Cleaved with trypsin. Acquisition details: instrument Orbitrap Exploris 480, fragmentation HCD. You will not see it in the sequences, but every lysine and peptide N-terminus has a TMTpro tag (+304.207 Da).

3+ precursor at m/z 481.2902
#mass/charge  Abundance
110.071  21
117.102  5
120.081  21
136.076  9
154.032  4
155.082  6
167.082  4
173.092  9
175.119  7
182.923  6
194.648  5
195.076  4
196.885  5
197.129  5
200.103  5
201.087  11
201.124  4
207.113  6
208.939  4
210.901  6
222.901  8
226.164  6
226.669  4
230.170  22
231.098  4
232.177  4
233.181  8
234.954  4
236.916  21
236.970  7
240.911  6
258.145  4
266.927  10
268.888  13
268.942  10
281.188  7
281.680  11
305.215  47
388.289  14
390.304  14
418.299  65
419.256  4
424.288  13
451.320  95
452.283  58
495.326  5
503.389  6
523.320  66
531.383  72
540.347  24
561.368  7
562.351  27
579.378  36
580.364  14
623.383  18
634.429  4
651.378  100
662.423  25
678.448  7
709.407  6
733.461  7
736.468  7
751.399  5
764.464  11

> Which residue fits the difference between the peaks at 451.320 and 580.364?
For a gap of 129.044, the match is glutamate (E), with residue mass 129.043.

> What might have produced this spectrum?
LIMAEEK (confidence 85%); LLMAEEK (confidence 15%)

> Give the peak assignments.
226.164 → y1++
281.680 → y2-H2O++
305.215 → whole tag
390.304 → a1
418.299 → b1
451.320 → y1
503.389 → a2
531.383 → b2
562.351 → y2-H2O
580.364 → y2
634.429 → a3
662.423 → b3
709.407 → y3
733.461 → b4

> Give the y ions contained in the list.
y1, y2 and y3.